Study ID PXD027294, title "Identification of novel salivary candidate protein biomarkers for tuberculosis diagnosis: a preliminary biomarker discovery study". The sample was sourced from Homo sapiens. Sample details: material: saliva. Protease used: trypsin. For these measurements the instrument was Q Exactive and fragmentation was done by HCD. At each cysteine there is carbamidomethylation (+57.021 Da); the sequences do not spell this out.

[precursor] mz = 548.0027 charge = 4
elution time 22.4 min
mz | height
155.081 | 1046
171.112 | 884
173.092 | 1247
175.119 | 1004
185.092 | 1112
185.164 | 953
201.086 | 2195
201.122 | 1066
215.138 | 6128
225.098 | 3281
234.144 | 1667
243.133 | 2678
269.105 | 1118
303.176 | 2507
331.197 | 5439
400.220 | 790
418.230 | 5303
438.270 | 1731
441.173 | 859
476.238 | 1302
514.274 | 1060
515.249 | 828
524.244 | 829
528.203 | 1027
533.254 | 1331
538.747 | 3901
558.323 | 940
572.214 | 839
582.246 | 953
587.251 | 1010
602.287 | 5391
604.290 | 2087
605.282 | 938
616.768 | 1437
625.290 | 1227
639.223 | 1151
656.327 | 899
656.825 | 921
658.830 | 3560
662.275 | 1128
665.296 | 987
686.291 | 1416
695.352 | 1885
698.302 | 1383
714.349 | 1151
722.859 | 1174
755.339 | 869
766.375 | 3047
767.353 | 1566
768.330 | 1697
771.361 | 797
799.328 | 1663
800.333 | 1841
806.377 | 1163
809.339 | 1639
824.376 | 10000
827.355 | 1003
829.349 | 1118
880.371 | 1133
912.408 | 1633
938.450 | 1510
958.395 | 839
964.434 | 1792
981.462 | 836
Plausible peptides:
  LEAVSHTSDMHR(+0.98)GYADSPSK, 0.90
PTMs: citrullination on R12 | Formula: C91H141N27O34S | Calculated mass: 2187.9855 Da | Precursor error: -1.7 ppm | Share of listed intensity explained: 48% | Cleavages seen: 9 of 19 | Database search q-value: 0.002 | Taxon: Homo sapiens | Neutral mass: 2187.982 Da
Ions assigned: 171.112 internal-AV, 173.092 internal-EA-28, 185.092 internal-SP, 201.086 internal-EA, 215.138 a2, 225.098 internal-SH, 234.144 y2, 243.133 b2, 269.105 internal-MH, 331.197 y3, 400.220 y4-18, 418.230 y4, 441.173 internal-HTSD, 515.249 y5-18, 533.254 y5, 604.290 y6, 616.768 y11-17^2+, 767.353 y7, 768.330 y14-17^2+, 824.376 y8, 880.371 y16-17^2+, 964.434 y9-17, 981.462 y9